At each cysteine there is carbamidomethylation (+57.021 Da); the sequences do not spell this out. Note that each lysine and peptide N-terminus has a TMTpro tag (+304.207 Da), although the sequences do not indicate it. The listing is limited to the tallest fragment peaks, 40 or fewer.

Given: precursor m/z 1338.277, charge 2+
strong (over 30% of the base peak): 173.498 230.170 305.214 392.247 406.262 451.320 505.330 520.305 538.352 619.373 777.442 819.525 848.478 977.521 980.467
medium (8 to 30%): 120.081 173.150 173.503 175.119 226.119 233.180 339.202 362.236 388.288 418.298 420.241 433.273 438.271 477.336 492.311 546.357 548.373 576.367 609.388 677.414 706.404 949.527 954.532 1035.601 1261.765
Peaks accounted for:
ion	m/z
y1 +K	451.320
y2 +S	538.352
y3 +A	609.388
y5 +PL	819.525
y7 +SE	1035.601
y9 +LL	1261.765
b1 +S	392.247
b3 +GA	520.305
b4 +V	619.373
b5 +S	706.404
b6 +A	777.442
b7 +A	848.478
b8 +E	977.521
a3	492.311
a8	949.527
int PQ	226.119
int PQL	339.202
int PQLV	438.271
whole tag	305.214
Matches:
1) SGAVSAAEPQLVLLSEPLASK, 99%
Formula: C107[13C]14H205N25[15N]4O37
Calculated monoisotopic mass: 2674.5402 Da
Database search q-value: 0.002
Source protein: Extracellular leucine-rich repeat and fibronectin type III domain containing 1 (Elfn1, D3ZZ44)
Species: Rattus norvegicus
Observed mass: 2674.539 Da
Order taken from the database: G2-A3, P9-V12, S15-E16, P17-L18

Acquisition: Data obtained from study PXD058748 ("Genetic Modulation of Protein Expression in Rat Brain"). Sample source (organism): Rattus norvegicus. Experimental condition: material: whole brain. Peptides were generated by digestion with trypsin. Spectra were recorded on Orbitrap Fusion using HCD fragmentation.